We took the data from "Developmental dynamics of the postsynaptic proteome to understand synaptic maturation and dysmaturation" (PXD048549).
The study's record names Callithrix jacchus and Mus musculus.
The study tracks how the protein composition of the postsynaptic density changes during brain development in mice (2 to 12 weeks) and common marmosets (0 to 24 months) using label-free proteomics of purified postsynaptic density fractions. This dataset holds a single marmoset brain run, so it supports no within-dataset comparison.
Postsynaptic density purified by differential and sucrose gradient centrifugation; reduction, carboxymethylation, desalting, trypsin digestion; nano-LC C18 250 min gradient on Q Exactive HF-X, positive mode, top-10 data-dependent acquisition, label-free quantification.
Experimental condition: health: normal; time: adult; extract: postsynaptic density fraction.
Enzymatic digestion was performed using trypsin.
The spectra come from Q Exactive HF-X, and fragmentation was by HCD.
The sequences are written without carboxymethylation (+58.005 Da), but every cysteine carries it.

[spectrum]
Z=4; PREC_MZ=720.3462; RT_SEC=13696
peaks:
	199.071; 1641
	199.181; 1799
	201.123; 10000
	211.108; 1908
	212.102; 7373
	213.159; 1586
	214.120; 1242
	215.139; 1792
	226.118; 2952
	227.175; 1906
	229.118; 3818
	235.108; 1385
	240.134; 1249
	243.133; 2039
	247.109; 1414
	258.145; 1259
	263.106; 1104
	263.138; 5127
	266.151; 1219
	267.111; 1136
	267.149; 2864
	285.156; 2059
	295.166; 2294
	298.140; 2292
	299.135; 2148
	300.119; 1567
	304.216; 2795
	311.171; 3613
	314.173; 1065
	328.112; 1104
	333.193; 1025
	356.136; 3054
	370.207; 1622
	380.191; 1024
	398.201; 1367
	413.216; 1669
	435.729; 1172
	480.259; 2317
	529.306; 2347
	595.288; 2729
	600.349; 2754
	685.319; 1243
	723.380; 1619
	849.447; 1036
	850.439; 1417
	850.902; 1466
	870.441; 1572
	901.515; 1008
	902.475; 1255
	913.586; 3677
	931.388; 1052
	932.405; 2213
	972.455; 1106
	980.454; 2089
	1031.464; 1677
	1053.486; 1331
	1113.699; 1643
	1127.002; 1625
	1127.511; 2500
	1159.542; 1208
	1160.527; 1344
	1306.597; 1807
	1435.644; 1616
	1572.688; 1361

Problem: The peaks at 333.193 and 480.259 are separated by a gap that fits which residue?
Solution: The gap comes to 147.066. The residue that fits is phenylalanine (F), residue mass 147.068.

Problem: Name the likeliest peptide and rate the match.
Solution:
* EVSPNVFFSIWHEFSSDFKDFWK (0.99)

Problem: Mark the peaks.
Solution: 201.123 -> a2; 211.108 -> b2-H2O; 229.118 -> b2; 298.140 -> b3-H2O; 299.135 -> int(SPN); 311.171 -> int(PNV); 333.193 -> y2; 398.201 -> int(VSPN); 435.729 -> y6++; 480.259 -> y3; 595.288 -> y4; 723.380 -> y5; 870.441 -> y6; 1053.486 -> y16++; 1159.542 -> y9; 1306.597 -> y10; 1435.644 -> y11; 1572.688 -> y12

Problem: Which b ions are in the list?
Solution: b2.